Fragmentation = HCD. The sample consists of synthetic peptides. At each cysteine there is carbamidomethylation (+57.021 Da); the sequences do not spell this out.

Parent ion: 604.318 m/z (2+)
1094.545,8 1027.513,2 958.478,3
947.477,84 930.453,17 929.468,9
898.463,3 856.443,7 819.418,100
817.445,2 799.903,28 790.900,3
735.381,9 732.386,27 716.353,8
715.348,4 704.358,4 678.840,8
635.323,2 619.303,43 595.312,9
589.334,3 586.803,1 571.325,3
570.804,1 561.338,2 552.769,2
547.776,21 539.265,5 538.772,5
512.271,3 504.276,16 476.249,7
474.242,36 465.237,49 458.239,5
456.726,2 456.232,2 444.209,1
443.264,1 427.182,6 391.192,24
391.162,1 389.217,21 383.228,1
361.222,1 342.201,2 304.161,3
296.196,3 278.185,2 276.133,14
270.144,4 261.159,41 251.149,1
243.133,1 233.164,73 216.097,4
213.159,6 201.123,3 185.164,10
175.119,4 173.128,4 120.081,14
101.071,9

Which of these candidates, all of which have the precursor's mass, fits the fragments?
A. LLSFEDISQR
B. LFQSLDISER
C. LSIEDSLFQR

Answer: B
Tally of matched b and y ions: 3 for A, 17 for B and 4 for C.

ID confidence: firm, 99%
Marked peaks: imm Q (101.071); imm F (120.081); internal-SL-CO (173.128); y1 (175.119); internal-SL (201.123); internal-QS (216.097); a2 (233.164); b2 (261.159); internal-FQ (276.133); y2 (304.161); internal-LDI (342.201); a3 (361.222); b3 (389.217); y3 (391.192); internal-QSLD (444.209); b4-H2O (458.239); y8-H2O^2+ (465.237); y8^2+ (474.242); b4 (476.249); y4 (504.276); y9-H2O^2+ (538.772); y9-NH3^2+ (539.265); y9^2+ (547.776); a5 (561.338); b5-H2O (571.325); b5 (589.334); precursor-H2O^2+ (595.312); y5 (619.303); b6 (704.358); y6 (732.386); b7 (817.445); y7 (819.418); y8-H2O (929.468); y8-NH3 (930.453); y8 (947.477); y9 (1094.545)